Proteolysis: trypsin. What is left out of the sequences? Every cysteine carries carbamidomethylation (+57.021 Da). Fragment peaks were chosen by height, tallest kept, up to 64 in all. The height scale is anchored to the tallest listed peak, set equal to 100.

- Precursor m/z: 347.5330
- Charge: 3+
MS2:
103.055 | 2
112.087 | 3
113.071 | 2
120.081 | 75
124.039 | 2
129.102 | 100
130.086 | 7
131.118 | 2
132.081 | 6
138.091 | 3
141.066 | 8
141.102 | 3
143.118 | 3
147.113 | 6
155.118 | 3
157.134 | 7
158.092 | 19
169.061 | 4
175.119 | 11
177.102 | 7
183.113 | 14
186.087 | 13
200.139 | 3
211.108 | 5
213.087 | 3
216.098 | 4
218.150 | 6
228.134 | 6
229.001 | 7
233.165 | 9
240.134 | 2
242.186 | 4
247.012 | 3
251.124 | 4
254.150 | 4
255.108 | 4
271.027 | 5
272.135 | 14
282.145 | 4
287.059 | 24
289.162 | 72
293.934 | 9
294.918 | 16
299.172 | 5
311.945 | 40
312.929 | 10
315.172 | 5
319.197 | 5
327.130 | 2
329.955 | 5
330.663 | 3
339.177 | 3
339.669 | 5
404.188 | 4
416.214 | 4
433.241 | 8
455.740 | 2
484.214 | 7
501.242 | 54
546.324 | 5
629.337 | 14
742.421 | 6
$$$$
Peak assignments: y1 +R = 175.12 | y2 +N = 289.16 | y3 +D = 404.19 | y4 +P = 501.24 | y4²⁺ = 251.12 | y5 +K = 629.34 | y5²⁺ = 315.17 | y6 +L = 742.42 | b2 +LN = 228.13 | b3 +A = 299.17 | y1-NH3 = 158.09 | y2-NH3 = 272.14 | y4-NH3 = 484.21 | y8-NH3²⁺ = 455.74 | b2-NH3 = 211.11 | b3-NH3 = 282.15 | a2 = 200.14 | int(PDN) = 327.13 | immonium R-NH3 = 112.09
Matches: {"LNALKPDNR": "secure, 99%"}
Modifications: none
Calculated mass: 1039.5774 Da
Cleavages seen: 7 of 8
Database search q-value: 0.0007
Order taken from the database: L1-N2